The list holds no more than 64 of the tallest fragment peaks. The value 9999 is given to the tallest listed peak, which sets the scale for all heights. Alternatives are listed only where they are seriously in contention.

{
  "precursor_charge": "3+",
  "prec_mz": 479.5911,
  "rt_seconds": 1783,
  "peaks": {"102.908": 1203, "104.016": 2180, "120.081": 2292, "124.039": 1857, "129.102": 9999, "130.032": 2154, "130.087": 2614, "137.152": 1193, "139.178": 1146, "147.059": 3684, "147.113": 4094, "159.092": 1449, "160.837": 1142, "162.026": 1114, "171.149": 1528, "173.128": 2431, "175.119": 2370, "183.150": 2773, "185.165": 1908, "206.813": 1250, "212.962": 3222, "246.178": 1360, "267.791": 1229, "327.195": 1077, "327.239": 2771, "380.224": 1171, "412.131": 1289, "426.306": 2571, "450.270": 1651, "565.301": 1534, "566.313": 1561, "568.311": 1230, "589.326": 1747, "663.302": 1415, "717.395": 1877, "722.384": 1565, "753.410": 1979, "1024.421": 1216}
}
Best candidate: KVVVC(pam)DNGTGFVK
Reliability: very high
Calculated mass: 1435.7493 Da
Error: +1.5 ppm
Cleavages seen: 6 of 12
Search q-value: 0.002
Neutral mass: 1435.751 Da
Identified fragments:
120.081 immonium F
129.102 y1-H2O
130.087 y1-NH3
147.113 y1
246.178 y2
327.239 b3
426.306 b4
450.270 y4
722.384 y7

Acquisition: The biological material was derived from Bos taurus. Experimental condition: strain: German Holstein; material: kidney cortex and medulla; medium: total mixed ration, 15% crude protein. Proteolysis: trypsin. Instrument: Q Exactive HF.